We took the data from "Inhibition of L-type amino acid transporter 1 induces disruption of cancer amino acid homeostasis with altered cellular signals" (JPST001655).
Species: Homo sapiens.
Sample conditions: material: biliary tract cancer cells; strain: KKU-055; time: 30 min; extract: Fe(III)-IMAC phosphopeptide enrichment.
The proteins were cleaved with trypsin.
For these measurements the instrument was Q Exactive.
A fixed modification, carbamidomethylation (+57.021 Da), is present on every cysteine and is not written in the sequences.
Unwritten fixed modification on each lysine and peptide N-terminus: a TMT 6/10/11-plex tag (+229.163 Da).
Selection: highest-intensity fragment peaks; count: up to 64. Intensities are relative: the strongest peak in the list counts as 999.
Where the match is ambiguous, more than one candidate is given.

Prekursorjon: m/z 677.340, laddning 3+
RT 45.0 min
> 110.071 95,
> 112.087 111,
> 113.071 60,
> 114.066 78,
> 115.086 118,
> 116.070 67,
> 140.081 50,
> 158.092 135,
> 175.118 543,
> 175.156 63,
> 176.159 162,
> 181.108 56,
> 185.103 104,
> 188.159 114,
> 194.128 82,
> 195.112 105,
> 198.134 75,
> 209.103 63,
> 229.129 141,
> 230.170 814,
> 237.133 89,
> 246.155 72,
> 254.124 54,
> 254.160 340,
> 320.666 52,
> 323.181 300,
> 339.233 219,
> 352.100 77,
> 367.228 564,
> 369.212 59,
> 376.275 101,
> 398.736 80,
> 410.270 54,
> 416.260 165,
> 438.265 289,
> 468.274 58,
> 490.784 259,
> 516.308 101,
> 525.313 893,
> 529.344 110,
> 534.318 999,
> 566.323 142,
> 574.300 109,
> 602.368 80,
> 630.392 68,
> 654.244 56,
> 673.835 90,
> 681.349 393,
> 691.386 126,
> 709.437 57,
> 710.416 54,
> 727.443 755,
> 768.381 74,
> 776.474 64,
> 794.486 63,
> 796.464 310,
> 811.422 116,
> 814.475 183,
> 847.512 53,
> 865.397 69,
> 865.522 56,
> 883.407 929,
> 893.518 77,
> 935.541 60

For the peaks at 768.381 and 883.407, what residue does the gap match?
Here the gap is 115.026, a match for aspartate (D) with its residue mass of 115.027.

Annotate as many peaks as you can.
imm(H)	110.071
imm(R-NH3)	112.087
y1-NH3+	158.092
y1+	175.118
y2-NH3+	229.129
tag ion	230.170
y2+	246.155
int PR	254.160
a1+	339.233
b1+	367.228
int PTLG	369.212
y8-H3PO4++	398.736
a2+	410.270
y4+	416.260
b2+	438.265
y10-H3PO4++	525.313
y5+	529.344
b3+	566.323
y10++	574.300
y6+	630.392
b4+	681.349
y7-H2O+	709.437
y7-NH3+	710.416
y7+	727.443
b5+	768.381
y8-H3PO4+	796.464
b6-H2O+	865.397
b6+	883.407

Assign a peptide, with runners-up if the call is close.
- HAQDSDPRS[+79.9663]PTLGIAR: 0.99

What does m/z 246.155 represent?
m/z 246.155 is labelled y2+, which refers to the last 2 residues (AR), charge 1+.

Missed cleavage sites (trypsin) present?
1; cleavage was missed after R8.

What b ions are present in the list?
b1, b2, b3, b4, b5 and b6.

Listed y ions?
y1, y2, y4, y5, y6, y7 and y10.